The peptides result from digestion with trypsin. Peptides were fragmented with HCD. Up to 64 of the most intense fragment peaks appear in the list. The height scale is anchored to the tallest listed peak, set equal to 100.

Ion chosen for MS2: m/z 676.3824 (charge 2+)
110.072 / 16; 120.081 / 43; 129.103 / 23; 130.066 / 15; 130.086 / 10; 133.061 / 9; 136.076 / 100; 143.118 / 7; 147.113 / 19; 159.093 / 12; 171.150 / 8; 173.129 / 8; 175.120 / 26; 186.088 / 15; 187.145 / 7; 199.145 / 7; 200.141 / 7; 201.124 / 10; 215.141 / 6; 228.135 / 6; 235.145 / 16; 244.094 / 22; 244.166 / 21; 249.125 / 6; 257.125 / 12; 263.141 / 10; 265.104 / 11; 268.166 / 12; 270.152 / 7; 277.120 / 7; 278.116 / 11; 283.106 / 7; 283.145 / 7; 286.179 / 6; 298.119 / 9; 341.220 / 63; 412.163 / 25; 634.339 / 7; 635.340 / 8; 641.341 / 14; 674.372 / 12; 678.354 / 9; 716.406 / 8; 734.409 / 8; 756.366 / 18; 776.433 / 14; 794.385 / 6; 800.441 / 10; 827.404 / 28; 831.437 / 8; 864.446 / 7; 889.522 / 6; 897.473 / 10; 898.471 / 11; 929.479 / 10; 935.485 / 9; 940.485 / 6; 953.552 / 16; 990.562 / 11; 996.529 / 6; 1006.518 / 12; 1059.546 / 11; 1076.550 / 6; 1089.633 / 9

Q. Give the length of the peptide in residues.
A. 13 residues.

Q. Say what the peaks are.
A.
mz,ion
175.120,y1 +R
776.433,y8
889.522,y9 +L
990.562,y10 +T
1089.633,y11 +V
263.141,b2 +YV
864.446,b9
235.145,a2
136.076,immonium Y

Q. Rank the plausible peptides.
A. YVVTLSSGGSILR, firm
Apparently also in the isolation window: GGYFEMTNIPPK, charge 2, m/z 677.33; its peaks: y1 147.113, y2 244.166, b3 278.116, y3 341.220, y7 800.441, y8 929.479, y9 1076.550